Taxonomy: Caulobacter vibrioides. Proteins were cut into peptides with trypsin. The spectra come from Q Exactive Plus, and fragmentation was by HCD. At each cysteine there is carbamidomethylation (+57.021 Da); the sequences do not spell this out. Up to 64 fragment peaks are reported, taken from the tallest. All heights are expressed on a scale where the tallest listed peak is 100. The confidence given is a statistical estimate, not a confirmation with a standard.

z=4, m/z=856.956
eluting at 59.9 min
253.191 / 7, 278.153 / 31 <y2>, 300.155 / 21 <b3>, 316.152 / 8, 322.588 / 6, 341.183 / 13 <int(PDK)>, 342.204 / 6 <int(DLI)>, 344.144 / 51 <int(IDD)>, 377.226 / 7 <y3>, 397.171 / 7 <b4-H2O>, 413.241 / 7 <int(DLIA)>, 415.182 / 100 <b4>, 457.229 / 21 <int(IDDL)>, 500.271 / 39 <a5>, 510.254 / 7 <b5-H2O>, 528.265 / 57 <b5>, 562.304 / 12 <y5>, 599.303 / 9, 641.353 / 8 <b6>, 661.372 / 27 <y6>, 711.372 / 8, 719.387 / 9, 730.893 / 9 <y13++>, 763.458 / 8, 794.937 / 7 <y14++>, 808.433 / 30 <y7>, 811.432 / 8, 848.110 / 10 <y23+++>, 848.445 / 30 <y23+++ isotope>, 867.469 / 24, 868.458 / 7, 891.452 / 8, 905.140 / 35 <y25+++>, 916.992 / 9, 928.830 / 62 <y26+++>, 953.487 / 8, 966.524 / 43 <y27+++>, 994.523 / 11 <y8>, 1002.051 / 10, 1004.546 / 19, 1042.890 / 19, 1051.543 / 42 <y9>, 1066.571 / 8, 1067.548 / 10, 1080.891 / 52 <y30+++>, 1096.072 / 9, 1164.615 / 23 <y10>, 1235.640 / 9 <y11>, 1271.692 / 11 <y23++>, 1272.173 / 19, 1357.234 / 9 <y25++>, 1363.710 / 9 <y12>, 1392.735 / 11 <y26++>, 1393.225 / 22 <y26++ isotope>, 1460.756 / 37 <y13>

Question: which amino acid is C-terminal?
It is lysine (K).

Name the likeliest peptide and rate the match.
AIDDLIAGNPDKAEAVKDKPQALGWFVGQVMK
Conf.: very high

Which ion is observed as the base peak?
You are looking at b4 at m/z 415.182, which corresponds to the first 4 residues (AIDD), charge 1+.

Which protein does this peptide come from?
Aspartyl/glutamyl-tRNA(Asn/Gln) amidotransferase subunit B (gatB, Q9A5L1), residues 445 to 476.

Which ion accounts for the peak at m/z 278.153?
m/z 278.153 is due to y2, that is, the last 2 residues (MK), charge 1+.